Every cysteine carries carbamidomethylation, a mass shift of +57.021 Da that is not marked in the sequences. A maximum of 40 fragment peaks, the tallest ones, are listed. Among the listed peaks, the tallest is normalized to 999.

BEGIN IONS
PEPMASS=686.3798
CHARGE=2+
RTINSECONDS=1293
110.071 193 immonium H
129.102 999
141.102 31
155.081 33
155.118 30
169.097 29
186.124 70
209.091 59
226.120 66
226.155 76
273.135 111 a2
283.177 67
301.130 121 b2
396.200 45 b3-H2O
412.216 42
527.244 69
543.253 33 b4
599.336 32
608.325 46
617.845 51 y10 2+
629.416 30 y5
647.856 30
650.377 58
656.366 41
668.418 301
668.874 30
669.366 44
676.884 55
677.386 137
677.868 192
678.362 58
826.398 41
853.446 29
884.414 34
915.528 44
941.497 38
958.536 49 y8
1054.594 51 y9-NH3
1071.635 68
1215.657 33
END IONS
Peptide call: HYIEAEKLRGR 99%
PTMs: none | Cleavages seen: 5 of 10 | From protein: Homeobox protein SIX2 (SIX2, Q9NPC8) | Species: Homo sapiens | Observed mass: 1370.745 Da | Stretches of unproven order: A5-E6, K7-R11

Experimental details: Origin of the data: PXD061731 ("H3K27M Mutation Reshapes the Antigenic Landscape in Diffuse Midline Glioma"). The analysed material came from Homo sapiens. Sample conditions: strain: BT245; material: cells; genotype: H3K27M knockout (mutant H3F3A allele disrupted); health: diffuse midline glioma, H3K27-altered; treatment: untreated; medium: tumour stem medium; extract: HLA class I immunoprecipitation (W6/32). No enzymatic digestion preceded the measurement of these peptides. Which instrument and fragmentation? Orbitrap Exploris 480 and HCD.